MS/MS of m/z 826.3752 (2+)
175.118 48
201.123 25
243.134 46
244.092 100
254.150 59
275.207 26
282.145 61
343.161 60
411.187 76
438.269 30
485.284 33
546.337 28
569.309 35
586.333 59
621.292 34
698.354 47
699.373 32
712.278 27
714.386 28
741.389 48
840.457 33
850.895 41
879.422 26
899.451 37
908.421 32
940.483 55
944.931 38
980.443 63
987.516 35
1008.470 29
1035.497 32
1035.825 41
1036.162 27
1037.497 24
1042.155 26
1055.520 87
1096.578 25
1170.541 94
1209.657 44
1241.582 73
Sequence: (pyro)-QGLEADDLEEMYKK [0.90]
Elemental formula: C71H110N16O27S
Calculated monoisotopic mass: 1650.7447 Da
Mass error: -5.4 ppm
Intensity explained: 44%
Cleavages seen: 9 of 13
Precursor neutral mass: 1650.736 Da
Peak identities:
275.207: y_2
438.269: y_3
569.309: y_4
698.354: y_5
940.483: y_7
1055.520: y_8
1170.541: y_9
1241.582: y_10
621.292: y_10²⁺
282.145: b_3
411.187: b_4
712.278: b_7
1037.497: y_8-H2O
254.150: a_3
243.134: internal-LE

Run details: This one is from Nicotiana benthamiana. Conditions of this sample: material: leaf; treatment: vehicle (DMSO). The sample was digested using trypsin. Instrument = Q Exactive; fragmentation = HCD.